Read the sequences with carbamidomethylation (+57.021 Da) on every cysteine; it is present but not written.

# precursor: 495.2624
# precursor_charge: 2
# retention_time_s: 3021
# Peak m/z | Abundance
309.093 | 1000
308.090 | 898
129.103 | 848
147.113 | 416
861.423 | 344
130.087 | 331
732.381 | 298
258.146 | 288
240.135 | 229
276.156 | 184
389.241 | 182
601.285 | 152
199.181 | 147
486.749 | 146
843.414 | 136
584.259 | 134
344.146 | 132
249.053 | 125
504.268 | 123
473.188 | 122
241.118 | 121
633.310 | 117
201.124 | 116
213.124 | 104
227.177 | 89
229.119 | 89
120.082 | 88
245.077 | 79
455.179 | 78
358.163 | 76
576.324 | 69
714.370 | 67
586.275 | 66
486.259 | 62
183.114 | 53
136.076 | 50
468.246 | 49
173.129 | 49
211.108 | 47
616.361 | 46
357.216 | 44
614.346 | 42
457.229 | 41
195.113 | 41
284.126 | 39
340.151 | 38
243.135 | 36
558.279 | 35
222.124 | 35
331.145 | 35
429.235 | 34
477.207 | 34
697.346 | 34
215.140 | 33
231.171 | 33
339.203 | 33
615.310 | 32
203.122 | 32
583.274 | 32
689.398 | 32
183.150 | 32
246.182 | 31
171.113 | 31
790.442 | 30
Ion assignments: 129.10 (y1-H2O), 147.11 (y1), 861.42 (y7), 130.09 (y1-NH3), 732.38 (y6), 258.15 (b2), 240.14 (b2-H2O), 276.16 (y2), 389.24 (y3), 601.29 (b5), 486.75 (precursor-NH3++), 843.41 (b7), 584.26 (b5-NH3), 344.15 (internal VED), 504.27 (y4), 473.19 (internal EVED), 241.12 (b2-NH3), 633.31 (y5), 201.12 (internal EV-CO), 229.12 (internal EV), 245.08 (internal ED), 358.16 (internal EVE), 714.37 (b6), 486.26 (b4), 468.25 (b4-H2O), 211.11 (internal EV-H2O), 357.22 (b3), 457.23 (internal VEDI), 340.15 (internal EVE-H2O), 243.14 (internal IE), 697.35 (b6-NH3), 215.14 (internal IE-CO), 339.20 (b3-H2O), 583.27 (b5-H2O)
Possible identities:
* KEVEDIEK (99%)
Mods: none | Molecular formula: C42H72N10O17 | Monoisotopic mass: 988.5077 Da | Mass error: +2.6 ppm | Matched intensity: 60% | Measured neutral mass: 988.510 Da | Peptide ends: one end was not made by the enzyme | Residues the ladder does not order: none

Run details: Sample species: Homo sapiens. Protease: trypsin. MS/MS on Q Exactive, fragmentation by HCD.